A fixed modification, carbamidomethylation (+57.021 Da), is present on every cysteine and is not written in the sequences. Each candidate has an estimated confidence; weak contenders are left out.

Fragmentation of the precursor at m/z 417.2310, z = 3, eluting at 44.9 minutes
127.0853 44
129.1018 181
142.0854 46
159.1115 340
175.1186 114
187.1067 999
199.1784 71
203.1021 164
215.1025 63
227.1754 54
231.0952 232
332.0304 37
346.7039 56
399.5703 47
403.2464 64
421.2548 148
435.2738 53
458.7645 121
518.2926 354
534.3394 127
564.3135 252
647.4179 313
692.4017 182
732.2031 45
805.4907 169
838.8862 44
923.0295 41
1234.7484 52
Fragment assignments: 175.1186 y1 +R; 435.2738 y3 +FL; 564.3135 y4 +E; 692.4017 y5 +K; 346.7039 y5++; 805.4907 y6 +L; 403.2464 y6++; 518.2926 y8++ +TE; 215.1025 b2 +DV; 458.7645 y7-H2O++; 187.1067 a2; 203.1021 internal-TE-CO; 231.0952 internal-TE
Candidates:
  DVTELKEFLR (99%)
Mods: none
Elemental formula: C56H92N14O18
Share of listed intensity explained: 64%
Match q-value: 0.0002
Source protein: Uncharacterized protein ZK1098.3 (ZK1098.3, P34603)
Residues: 705-714
Protein's organism: Caenorhabditis elegans
Order not fixed by the main ion series: D1-V2, T3-E4, F8-L9

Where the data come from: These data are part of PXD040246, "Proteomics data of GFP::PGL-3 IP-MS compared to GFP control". This sample is of Caenorhabditis elegans origin. The proteins had been digested by trypsin. The instrument was Orbitrap Exploris 480, and the fragmentation method was HCD.